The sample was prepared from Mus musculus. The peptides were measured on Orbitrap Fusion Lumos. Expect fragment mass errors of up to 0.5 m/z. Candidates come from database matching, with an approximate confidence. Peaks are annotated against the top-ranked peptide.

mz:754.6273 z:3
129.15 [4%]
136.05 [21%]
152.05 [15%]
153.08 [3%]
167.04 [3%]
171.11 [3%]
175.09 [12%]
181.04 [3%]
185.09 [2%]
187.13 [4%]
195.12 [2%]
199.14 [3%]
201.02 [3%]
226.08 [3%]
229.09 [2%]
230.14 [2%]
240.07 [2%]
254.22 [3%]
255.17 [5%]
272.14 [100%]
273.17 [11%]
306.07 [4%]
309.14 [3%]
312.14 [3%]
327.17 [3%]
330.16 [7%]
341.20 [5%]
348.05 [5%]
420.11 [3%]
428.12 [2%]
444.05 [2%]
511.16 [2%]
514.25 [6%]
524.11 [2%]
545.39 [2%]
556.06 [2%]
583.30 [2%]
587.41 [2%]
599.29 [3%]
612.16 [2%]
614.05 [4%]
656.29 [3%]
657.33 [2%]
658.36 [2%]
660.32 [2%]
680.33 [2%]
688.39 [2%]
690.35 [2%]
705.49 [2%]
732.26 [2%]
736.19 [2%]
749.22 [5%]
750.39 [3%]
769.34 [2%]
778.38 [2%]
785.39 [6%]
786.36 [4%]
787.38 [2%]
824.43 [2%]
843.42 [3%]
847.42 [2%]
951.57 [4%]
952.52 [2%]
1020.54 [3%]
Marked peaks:
175.09: y1 +R
272.14: y2 +P
587.41: y5 +AED
785.39: y7 +PT
229.09: b2 +MP
330.16: b3 +T
660.32: b6 +QSD
312.14: b3-H2O
690.35: b12-H3PO4++
786.36: y7 iso1
Peptide matches:
#1 MPTQSDEEKS(ph)PS(ph)PTAEDPR 0.90
Modifications: phosphorylation on S10 and phosphorylation on S12; Molecular formula: C85H138N24O42P2S; Theoretical neutral mass: 2260.8596 Da; Mass error: +0.2 ppm; Bonds covered: 7 of 18; Source protein: Metastasis-associated protein MTA3 (Mta3, Q924K8); Position in protein: 416-434; Species: Mus musculus; Neutral mass: 2260.860 Da